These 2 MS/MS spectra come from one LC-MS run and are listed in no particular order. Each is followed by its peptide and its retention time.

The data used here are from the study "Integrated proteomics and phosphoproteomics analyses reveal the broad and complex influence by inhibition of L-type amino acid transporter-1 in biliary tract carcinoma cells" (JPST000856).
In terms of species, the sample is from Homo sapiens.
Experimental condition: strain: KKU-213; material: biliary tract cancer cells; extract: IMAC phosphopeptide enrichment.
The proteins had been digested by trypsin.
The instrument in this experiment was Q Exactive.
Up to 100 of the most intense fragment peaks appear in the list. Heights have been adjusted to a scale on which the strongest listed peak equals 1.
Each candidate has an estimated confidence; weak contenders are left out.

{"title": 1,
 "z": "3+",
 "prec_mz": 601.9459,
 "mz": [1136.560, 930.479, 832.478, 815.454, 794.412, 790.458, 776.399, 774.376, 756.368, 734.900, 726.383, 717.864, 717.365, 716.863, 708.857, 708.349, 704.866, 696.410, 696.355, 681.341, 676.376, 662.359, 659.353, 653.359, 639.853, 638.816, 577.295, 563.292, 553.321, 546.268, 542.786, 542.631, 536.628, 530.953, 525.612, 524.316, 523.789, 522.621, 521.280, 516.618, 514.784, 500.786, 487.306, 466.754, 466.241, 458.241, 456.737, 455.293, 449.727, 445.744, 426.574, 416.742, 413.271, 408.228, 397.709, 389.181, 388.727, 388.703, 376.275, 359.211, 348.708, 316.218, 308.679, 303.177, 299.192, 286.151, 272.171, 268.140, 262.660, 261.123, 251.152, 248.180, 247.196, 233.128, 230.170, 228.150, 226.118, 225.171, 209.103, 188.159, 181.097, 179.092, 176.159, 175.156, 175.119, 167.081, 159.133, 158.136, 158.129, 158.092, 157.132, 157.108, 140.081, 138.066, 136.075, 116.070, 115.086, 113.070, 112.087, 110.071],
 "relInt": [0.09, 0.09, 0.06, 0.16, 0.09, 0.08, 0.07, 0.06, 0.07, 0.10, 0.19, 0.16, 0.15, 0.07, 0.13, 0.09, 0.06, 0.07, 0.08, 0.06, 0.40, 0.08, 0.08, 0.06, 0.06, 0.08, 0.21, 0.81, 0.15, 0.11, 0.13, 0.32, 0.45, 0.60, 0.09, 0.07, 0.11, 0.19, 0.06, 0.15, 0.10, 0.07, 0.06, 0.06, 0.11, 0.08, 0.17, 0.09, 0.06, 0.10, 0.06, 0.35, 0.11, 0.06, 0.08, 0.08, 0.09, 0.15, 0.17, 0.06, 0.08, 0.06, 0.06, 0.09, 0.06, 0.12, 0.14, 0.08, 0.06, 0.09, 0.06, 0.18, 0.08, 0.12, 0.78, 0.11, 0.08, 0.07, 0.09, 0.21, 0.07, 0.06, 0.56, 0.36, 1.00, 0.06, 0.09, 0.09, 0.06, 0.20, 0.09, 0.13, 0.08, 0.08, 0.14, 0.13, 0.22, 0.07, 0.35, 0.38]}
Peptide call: [+229.1629]-S[+79.9663]RS[+79.9663]HDRLPYQR, probability 0.99
Fragment assignments: {"imm(H)": 110.071, "imm(R-NH3)": 112.087, "imm(Y)": 136.075, "y1-H2O": 157.108, "y1-NH3": 158.092, "y1": 175.119, "b2-H3PO4 2+": 228.150, "tag ion": 230.170, "y2-NH3": 286.151, "y2": 303.177, "internal PYQ": 389.181, "y6-NH3 2+": 408.228, "y6 2+": 416.742, "b2-H3PO4": 455.293, "y3": 466.241, "y8 2+": 542.786, "y4-NH3": 546.268, "y4": 563.292, "y9-H3PO4 2+": 577.295, "y5-NH3": 659.353, "y5": 676.376, "y6-NH3": 815.454, "y6": 832.478, "y7-NH3": 930.479}
tR = 36.7 min

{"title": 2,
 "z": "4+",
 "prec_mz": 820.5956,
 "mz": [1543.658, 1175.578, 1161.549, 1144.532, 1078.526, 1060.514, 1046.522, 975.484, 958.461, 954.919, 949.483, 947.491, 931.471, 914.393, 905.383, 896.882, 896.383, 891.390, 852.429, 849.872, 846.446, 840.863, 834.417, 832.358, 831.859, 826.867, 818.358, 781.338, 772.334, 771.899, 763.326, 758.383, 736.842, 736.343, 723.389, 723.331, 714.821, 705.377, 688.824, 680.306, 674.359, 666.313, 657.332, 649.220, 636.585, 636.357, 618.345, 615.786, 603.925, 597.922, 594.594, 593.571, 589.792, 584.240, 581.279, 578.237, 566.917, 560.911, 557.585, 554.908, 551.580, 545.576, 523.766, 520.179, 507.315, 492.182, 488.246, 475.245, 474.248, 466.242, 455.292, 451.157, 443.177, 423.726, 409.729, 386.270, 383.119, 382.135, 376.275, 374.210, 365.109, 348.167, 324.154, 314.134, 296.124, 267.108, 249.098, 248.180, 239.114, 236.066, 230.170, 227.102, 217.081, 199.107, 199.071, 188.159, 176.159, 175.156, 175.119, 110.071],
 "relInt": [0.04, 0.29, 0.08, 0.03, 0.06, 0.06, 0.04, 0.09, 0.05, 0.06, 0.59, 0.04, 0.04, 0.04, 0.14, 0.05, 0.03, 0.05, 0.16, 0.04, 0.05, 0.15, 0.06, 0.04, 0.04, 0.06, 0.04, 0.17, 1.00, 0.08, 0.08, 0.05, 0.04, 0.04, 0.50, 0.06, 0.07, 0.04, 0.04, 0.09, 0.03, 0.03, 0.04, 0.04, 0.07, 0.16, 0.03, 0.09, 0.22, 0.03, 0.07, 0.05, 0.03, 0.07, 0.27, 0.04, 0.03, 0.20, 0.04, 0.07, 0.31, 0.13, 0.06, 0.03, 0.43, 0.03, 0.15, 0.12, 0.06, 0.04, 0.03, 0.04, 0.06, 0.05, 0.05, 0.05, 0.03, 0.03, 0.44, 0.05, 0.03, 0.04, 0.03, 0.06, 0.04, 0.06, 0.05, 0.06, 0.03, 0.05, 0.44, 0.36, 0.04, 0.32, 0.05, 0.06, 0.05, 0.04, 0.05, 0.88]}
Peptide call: [+229.1629]-RC[+57.0215]QTAEADS[+79.9663]ES[+79.9663]DHEVPEPESEMK[+229.1629], probability 0.99
Fragment assignments: {"imm(H)": 110.071, "internal ES-H2O": 199.071, "internal PE-CO": 199.107, "internal ES": 217.081, "internal PE": 227.102, "tag ion": 230.170, "internal HE-CO": 239.114, "internal HE-H2O": 249.098, "internal HE": 267.108, "internal PES-H2O": 296.124, "internal PES": 314.134, "internal PEP": 324.154, "y1": 376.275, "internal DHE": 382.135, "b1": 386.270, "b5 2+": 423.726, "internal EPES": 443.177, "y6-H2O 2+": 466.242, "y6 2+": 475.245, "b6 2+": 488.246, "y2": 507.315, "b7 2+": 523.766, "b8 2+": 581.279, "b9-H3PO4 2+": 615.786, "y3-H2O": 618.345, "y3": 636.357, "b3-NH3": 657.332, "b3": 674.359, "b10-H3PO4 2+": 680.306, "y4-H2O": 705.377, "y4": 723.389, "b4-NH3": 758.383, "y5-H2O": 834.417, "b5": 846.446, "y5": 852.429, "y6-H2O": 931.471, "a6": 947.491, "y6": 949.483, "b6-NH3": 958.461, "b6": 975.484, "b7": 1046.522, "y7-H2O": 1060.514, "y7": 1078.526, "b8-NH3": 1144.532, "b8": 1161.549, "y8": 1175.578}
tR = 52.9 min